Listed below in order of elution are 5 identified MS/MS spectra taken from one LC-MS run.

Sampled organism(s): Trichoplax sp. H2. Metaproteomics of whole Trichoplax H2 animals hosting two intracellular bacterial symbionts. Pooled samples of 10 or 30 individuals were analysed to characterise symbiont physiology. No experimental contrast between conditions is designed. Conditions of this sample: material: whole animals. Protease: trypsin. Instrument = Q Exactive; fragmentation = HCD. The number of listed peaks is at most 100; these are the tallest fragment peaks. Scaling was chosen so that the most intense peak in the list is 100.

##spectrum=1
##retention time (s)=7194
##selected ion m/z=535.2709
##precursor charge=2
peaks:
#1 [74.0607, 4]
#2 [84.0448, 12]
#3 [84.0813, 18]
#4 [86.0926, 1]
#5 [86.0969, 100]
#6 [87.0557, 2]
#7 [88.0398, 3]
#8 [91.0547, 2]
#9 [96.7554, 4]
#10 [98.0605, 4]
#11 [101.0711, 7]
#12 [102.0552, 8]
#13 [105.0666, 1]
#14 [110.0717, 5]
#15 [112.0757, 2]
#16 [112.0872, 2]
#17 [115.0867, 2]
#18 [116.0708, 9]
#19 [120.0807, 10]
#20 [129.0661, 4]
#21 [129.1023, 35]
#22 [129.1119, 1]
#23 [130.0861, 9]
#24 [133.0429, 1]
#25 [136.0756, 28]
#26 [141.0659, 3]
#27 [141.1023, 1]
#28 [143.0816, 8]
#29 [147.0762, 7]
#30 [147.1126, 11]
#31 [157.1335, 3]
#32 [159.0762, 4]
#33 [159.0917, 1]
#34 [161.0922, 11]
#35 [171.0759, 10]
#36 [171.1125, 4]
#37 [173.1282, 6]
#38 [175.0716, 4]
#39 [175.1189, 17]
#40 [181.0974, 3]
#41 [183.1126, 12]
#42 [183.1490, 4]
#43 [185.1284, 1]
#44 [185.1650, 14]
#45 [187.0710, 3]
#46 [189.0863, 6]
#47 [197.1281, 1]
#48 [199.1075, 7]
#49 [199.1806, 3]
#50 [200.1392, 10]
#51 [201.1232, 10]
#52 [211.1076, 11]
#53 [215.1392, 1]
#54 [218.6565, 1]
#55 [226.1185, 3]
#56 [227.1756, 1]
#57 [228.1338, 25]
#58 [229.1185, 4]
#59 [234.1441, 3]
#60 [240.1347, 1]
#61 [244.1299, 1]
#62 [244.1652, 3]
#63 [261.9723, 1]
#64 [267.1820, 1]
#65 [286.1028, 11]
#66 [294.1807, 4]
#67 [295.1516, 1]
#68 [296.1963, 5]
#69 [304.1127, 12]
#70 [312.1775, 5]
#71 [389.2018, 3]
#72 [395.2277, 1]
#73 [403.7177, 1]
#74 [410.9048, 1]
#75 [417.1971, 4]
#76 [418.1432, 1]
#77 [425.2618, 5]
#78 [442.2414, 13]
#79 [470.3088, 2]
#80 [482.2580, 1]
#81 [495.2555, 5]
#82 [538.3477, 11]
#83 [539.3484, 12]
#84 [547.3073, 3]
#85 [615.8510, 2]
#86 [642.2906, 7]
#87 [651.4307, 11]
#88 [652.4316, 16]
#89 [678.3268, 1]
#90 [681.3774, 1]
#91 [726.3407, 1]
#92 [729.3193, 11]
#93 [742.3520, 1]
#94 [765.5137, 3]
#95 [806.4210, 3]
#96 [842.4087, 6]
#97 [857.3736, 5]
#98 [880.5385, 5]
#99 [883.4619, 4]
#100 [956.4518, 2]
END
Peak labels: y1 +K = 147.1126, y2 +F = 294.1807, y3 +T = 395.2277, y4 +S = 482.2580, y5 +C[+57.0215] = 642.2906, y6 +S = 729.3193, y7 +I = 842.4087, y8 +N = 956.4518, b2 +LN = 228.1338, y1-H2O = 129.1023, y1-NH3 = 130.0861, b2-NH3 = 211.1076, a2 = 200.1392, imm T = 74.0607, imm K-NH3 = 84.0813, imm L/I = 86.0969, imm N = 87.0557, imm F = 120.0807, imm C(cam) = 133.0429
Candidate: LNISC[+57.0215]STFK
ID confidence: near certain
Next best: none found
Modified residues: carbamidomethylation on C5; Chemical formula: C46H76N12O15S; Theoretical neutral mass: 1068.5274 Da; From protein: Choline/carnitine acyltransferase domain-containing protein (TRIADDRAFT_31807, B3S9R5); Order not shown by the fragments: none
Likely co-fragmented peptide: STDIILIHR, charge 2, m/z 534.31; its peaks: y1 = 175.1189, b2 = 189.0863, b3 = 304.1127, y2 = 312.1775, b4 = 417.1971, y3 = 425.2618, y4 = 538.3477, y5 = 651.4307

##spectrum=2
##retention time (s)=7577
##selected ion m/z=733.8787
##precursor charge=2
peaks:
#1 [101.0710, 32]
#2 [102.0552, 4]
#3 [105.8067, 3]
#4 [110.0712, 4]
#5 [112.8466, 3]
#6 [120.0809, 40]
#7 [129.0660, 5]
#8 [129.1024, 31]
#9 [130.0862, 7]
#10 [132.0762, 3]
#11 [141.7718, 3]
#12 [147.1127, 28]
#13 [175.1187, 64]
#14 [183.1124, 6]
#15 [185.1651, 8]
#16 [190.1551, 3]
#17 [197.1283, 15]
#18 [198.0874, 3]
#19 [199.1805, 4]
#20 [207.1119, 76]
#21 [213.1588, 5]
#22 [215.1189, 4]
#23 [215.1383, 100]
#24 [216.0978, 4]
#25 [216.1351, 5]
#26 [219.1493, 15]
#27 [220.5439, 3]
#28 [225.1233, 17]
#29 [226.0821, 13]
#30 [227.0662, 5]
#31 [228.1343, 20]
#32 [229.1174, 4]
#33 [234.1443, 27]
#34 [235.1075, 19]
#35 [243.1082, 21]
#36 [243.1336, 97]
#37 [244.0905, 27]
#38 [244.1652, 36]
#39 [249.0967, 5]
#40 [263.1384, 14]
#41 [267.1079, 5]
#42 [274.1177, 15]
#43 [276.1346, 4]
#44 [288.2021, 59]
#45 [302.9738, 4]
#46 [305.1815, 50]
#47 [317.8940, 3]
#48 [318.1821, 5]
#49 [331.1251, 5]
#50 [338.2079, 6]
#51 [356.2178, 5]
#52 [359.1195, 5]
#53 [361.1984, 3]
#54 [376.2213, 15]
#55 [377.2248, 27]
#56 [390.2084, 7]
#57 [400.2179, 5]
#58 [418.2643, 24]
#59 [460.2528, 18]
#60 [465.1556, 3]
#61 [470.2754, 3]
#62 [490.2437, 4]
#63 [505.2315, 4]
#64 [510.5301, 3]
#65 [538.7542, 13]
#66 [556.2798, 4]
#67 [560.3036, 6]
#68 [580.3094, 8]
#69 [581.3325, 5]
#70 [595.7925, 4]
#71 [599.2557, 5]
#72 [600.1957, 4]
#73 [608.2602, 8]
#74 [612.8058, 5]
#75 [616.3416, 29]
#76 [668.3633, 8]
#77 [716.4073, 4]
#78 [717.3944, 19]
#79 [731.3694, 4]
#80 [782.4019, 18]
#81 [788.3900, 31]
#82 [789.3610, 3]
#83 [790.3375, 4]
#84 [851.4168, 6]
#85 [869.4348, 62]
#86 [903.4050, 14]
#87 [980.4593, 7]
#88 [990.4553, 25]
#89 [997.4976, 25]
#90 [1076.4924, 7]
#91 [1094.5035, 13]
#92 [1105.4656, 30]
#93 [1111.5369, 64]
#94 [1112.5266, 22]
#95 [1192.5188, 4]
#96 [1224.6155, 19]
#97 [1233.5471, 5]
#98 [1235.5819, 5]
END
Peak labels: y1 +K = 147.1127, y2 +S = 234.1443, y3 +A = 305.1815, y4 +I = 418.2643, y5 +Y = 581.3325, y6 +S = 668.3633, y7 +N = 782.4019, y8 +S = 869.4348, y9 +Q = 997.4976, y10 +N = 1111.5369, y11 +I = 1224.6155, y11(2+) = 612.8058, b2 +EL = 243.1336, b3 +I = 356.2178, y1-H2O = 129.1024, y1-NH3 = 130.0862, y2-H2O = 216.1351, y8-H2O = 851.4168, y9-NH3 = 980.4593, y9-H2O(2+) = 490.2437, y10-NH3 = 1094.5035, b2-H2O = 225.1233, b3-H2O = 338.2079, b5-H2O = 580.3094, a1 = 102.0552, a2 = 215.1383, imm Q = 101.0710
Candidate: ELINQSNSYIASK
ID confidence: near certain
Next best: none found
Modified residues: none; Chemical formula: C63H103N17O23; Theoretical neutral mass: 1465.7413 Da; From protein: Cysteine--tRNA ligase, cytoplasmic (TRIADDRAFT_51757, B3RKT4); Order not shown by the fragments: E1-L2

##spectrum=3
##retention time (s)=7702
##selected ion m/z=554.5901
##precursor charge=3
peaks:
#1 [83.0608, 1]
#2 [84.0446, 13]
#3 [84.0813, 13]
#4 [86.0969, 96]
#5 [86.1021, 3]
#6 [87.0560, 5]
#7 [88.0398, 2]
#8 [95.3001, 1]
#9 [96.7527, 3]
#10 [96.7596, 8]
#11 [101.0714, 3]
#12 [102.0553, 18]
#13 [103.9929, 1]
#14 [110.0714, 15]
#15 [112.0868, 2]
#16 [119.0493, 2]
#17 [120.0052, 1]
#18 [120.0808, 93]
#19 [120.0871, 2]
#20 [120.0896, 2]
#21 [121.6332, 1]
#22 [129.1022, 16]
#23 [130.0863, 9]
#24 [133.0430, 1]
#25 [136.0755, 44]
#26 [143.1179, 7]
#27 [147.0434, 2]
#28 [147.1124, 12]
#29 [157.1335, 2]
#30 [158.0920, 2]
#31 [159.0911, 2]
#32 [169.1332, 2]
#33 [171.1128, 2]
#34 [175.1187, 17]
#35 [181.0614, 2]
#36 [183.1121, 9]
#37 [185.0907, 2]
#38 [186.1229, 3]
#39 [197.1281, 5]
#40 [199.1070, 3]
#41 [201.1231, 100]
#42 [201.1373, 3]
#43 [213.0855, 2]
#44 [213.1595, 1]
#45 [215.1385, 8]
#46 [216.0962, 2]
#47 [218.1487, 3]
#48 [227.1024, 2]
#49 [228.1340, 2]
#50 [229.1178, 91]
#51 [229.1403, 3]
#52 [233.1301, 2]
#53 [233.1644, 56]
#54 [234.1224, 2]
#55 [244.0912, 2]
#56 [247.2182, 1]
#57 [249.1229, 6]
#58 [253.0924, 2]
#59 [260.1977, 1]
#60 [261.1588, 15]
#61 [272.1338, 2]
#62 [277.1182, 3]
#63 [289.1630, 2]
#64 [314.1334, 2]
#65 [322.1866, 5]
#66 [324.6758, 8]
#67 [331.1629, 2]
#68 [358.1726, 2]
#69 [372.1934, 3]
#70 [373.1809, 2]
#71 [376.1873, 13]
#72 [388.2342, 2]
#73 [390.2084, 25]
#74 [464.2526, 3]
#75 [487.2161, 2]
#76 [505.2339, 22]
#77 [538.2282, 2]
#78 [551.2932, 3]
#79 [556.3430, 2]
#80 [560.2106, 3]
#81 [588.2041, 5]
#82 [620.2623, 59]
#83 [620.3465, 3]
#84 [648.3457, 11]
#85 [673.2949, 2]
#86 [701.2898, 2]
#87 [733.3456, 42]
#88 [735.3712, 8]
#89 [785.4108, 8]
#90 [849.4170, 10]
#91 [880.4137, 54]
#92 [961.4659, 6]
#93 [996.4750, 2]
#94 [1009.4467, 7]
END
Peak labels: y1 +R = 175.1187, y3 +NV = 388.2342, y4 +Y = 551.2932, y5 +P = 648.3457, y5(2+) = 324.6758, y6 +S = 735.3712, y8 +PE = 961.4659, b5 = 588.2041, b6 +I = 701.2898, y1-NH3 = 158.0920, a5 = 560.2106, a6 = 673.2949, int PES = 314.1334, imm E-H2O = 84.0446, imm L/I = 86.0969, imm N = 87.0560, imm D = 88.0398, imm E = 102.0553, imm H = 110.0714, imm R-NH3 = 112.0868, imm Y = 136.0755
Candidate: YGDDHIPESPYNVR
ID confidence: near certain
Next best: none found
Modified residues: none; Chemical formula: C73H104N20O25; Theoretical neutral mass: 1660.7481 Da; From protein: Calponin-homology (CH) domain-containing protein (TRIADDRAFT_62084, B3SCS9); Order not shown by the fragments: Y1-H5, P7-E8, N12-V13
Likely co-fragmented peptide: LFNDGVM[+15.9949]VAK, charge 2, m/z 555.29; its peaks: y1 = 147.1124, y2 = 218.1487, b2 = 261.1588, y4 = 464.2526, y6 = 620.3465, y8 = 849.4170, y9 = 996.4750

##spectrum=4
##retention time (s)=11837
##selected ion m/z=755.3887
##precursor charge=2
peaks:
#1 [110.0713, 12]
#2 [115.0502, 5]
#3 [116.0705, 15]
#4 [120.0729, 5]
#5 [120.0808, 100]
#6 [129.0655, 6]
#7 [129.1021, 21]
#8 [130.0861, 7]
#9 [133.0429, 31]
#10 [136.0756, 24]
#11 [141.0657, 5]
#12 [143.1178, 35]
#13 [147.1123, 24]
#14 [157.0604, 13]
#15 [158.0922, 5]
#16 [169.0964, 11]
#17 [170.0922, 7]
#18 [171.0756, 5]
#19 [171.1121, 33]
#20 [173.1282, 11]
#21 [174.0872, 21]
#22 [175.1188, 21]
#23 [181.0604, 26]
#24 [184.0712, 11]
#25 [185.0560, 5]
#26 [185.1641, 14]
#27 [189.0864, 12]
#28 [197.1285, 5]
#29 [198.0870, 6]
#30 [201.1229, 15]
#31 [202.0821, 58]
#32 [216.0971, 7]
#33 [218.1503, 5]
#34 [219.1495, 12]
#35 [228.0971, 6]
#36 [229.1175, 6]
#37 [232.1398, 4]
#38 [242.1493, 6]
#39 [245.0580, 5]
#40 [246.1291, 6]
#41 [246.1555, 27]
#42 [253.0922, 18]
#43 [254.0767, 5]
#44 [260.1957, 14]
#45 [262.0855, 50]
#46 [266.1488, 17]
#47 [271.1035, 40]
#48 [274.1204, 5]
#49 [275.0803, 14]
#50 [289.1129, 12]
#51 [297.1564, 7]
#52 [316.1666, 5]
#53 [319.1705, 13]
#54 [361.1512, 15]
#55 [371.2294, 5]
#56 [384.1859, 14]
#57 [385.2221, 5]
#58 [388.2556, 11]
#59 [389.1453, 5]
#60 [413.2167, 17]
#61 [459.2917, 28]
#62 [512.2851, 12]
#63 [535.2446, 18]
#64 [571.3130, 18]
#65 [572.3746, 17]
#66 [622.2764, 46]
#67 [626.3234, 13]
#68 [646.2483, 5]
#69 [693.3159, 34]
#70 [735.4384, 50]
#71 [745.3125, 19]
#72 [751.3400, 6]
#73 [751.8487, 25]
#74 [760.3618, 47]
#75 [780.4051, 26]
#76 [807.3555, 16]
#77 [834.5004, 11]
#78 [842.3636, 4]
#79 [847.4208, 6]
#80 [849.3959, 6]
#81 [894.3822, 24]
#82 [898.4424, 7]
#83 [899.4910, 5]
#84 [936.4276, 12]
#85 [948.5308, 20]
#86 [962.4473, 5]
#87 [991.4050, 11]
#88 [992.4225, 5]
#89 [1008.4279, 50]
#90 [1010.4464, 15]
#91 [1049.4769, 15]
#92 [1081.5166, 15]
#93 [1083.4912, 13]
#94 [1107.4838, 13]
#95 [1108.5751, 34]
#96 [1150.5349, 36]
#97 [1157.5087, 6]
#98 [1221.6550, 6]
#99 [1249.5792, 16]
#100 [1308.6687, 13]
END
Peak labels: y1 +K = 147.1123, y2 +L = 260.1957, y3 +Q = 388.2556, y4 +A = 459.2917, y5 +L = 572.3746, y6 +Y = 735.4384, y7 +V = 834.5004, y9 +C[+57.0215]N = 1108.5751, y10 +L = 1221.6550, b2 +NS = 202.0821, b3 +S = 289.1129, y1-H2O = 129.1021, y1-NH3 = 130.0861, y3-NH3 = 371.2294, b2-H2O = 184.0712, b2-NH3 = 185.0560, b3-H2O = 271.1035, b4-H2O = 384.1859, a2 = 174.0872, int SLC[+57.0215] = 361.1512, imm C(cam) = 133.0429, imm Y = 136.0756
Candidate: NSSLC[+57.0215]NVYLAQLK
ID confidence: near certain
Next best: none found
Modified residues: carbamidomethylation on C5; Chemical formula: C65H108N18O21S; Theoretical neutral mass: 1508.7657 Da; From protein: Eukaryotic translation initiation factor 3 subunit H (TRIADDRAFT_37963, B3S1H3); Order not shown by the fragments: N1-S2, C5-N6
Likely co-fragmented peptide: AVADDC[+57.0215]LPPAFVNSNASSESGR, charge 3, m/z 755.34; its peaks: b2 = 171.1121, y1 = 175.1188, y2 = 232.1398, b3 = 242.1493, y3 = 319.1705, y5 = 535.2446, y6 = 622.2764, y7 = 693.3159, b7 = 745.3125, y8 = 807.3555, b8 = 842.3636, y9 = 894.3822, y10 = 1008.4279

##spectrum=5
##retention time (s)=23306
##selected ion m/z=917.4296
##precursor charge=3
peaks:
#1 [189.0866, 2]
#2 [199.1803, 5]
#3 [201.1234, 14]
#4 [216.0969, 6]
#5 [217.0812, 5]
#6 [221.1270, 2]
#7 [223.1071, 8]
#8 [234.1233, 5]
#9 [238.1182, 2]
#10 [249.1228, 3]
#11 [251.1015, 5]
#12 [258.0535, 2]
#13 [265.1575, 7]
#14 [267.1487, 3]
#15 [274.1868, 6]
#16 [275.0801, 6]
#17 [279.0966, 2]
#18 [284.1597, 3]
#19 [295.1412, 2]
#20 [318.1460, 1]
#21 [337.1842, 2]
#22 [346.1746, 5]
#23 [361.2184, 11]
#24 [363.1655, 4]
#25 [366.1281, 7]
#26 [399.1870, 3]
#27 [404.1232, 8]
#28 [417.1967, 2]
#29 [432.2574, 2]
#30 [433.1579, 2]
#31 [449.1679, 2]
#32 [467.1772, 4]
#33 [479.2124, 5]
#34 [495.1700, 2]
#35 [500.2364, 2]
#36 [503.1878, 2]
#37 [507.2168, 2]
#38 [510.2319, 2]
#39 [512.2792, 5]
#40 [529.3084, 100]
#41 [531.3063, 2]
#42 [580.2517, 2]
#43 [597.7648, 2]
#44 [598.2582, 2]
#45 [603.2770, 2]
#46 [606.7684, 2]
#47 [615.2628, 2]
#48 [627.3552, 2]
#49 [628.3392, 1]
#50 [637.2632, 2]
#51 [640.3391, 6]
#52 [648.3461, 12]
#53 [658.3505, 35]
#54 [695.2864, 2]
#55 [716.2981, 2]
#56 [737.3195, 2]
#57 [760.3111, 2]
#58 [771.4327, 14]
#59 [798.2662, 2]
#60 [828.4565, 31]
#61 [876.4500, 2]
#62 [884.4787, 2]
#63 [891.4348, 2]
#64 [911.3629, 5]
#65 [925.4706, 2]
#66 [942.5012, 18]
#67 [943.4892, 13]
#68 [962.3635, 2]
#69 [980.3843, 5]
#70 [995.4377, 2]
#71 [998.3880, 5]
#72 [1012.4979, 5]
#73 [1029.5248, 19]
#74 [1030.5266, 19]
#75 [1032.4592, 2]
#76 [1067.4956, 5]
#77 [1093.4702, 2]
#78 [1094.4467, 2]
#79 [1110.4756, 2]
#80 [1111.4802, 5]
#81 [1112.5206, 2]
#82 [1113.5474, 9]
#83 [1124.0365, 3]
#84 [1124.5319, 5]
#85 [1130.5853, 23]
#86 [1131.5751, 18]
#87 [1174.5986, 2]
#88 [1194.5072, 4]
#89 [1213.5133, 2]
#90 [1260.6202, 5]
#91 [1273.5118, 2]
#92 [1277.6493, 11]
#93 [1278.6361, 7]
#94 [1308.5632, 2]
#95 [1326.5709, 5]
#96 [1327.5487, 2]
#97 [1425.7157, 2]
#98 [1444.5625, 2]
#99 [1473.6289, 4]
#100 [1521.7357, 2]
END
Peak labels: y2 +VR = 274.1868, y3 +S = 361.2184, y4 +A = 432.2574, y5 +P = 529.3084, y5(2+) = 265.1575, y6 +E = 658.3505, y7 +L = 771.4327, y8 +G = 828.4565, y9 +N = 942.5012, y10 +S = 1029.5248, y11 +T = 1130.5853, y12 +F = 1277.6493, b2 +IS = 201.1234, b4 +YD = 479.2124, b5 +T = 580.2517, b6 +D = 695.2864, b8 +TD = 911.3629, b9 +S = 998.3880, b10 +L = 1111.4802, b12 +TN = 1326.5709, b13 +F = 1473.6289, y5-NH3 = 512.2792, y6-H2O = 640.3391, y9-NH3 = 925.4706, y10-NH3 = 1012.4979, y11-NH3 = 1113.5474, y12-NH3 = 1260.6202, y14-NH3 = 1521.7357, b3-H2O = 346.1746, b9-H2O = 980.3843, b10-H2O = 1093.4702, b11-H2O = 1194.5072, b12-H2O = 1308.5632, int TS = 189.0866, int TN = 216.0969, int DT = 217.0812, int FT-CO = 221.1270, int SY-CO = 223.1071, int FT = 249.1228, int SY = 251.1015, int FF-CO = 267.1487, int YD = 279.0966, int FF = 295.1412, int TNF = 363.1655, int SYD = 366.1281, int TDSL = 417.1967, int DTDT = 433.1579, int SYDT = 467.1772, int YDTD = 495.1700, int TNFF = 510.2319, y10+i = 1030.5266
Candidate: ISYDTDTDSLTNFFTSNGLEPASVR
ID confidence: near certain
Next best: none found
Modified residues: none; Chemical formula: C119H180N30O45; Theoretical neutral mass: 2749.2719 Da; From protein: RRM domain-containing protein (TRIADDRAFT_57615, B3RZY1); Order not shown by the fragments: I1-S2, Y3-D4, T7-D8, T11-N12, V24-R25